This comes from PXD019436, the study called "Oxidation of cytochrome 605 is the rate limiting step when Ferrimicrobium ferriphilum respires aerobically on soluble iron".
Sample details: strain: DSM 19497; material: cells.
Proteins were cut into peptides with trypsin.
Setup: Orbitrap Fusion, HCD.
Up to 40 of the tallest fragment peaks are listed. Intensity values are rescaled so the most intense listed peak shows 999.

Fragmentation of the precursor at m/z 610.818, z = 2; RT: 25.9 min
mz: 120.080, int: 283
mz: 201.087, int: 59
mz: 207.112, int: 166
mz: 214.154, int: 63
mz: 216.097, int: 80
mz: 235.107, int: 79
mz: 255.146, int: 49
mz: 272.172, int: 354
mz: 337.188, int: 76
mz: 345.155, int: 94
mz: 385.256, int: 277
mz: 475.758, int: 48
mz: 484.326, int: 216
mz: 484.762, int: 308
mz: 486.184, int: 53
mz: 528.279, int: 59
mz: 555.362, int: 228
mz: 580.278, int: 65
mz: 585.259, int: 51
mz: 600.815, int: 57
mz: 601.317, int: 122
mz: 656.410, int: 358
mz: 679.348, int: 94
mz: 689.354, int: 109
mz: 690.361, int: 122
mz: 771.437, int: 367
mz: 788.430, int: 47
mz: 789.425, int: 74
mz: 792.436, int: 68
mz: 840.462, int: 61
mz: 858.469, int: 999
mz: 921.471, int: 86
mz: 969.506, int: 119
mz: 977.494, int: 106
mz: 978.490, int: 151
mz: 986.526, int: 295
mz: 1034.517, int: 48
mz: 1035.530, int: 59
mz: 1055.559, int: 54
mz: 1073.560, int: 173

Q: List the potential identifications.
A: FSQSDTAVIPR
Confidence in the match: 0.99

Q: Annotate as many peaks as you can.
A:
- 272.172: y2
- 385.256: y3
- 484.326: y4
- 555.362: y5
- 656.410: y6
- 771.437: y7
- 858.469: y8
- 986.526: y9
- 1073.560: y10
- 235.107: b2
- 255.146: y2-NH3
- 840.462: y8-H2O
- 969.506: y9-NH3
- 484.762: y9-H2O^2+
- 1055.559: y10-H2O
- 528.279: y10-H2O^2+
- 345.155: b3-H2O
- 207.112: a2
- 216.097: int(SQ)
- 120.080: F immonium

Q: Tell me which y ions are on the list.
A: y2, y3, y4, y5, y6, y7, y8, y9 and y10.

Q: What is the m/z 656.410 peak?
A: The ion y6 accounts for m/z 656.410: the last 6 residues (TAVIPR), charge 1+.

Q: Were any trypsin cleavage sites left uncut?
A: There are none.